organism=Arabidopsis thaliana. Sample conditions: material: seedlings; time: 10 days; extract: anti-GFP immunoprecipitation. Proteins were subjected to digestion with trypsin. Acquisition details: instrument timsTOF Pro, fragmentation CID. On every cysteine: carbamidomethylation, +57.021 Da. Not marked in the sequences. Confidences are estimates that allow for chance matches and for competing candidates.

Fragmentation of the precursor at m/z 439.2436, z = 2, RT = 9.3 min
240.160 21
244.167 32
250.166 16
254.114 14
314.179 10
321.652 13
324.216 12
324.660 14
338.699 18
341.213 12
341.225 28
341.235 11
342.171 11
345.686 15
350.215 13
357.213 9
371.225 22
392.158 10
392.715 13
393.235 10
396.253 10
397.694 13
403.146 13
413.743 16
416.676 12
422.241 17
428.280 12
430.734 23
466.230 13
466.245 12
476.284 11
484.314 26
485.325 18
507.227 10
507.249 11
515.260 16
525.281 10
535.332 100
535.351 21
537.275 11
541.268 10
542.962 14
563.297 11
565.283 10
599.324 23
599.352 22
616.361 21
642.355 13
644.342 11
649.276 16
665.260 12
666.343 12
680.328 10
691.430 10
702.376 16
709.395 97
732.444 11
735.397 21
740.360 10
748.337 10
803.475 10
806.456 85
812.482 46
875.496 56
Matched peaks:
244.167 y2
341.213 y3
430.734 parent-17(2+)
535.332 y5
537.275 b6
709.395 y7
806.456 y8
Suggested sequence: APSSPPPPK (confident, 98%)
Modified residues: none; Calculated mass: 876.4705 Da; Error: +2.4 ppm; Explained intensity: 29%; Residues whose order the peaks leave open: P8-K9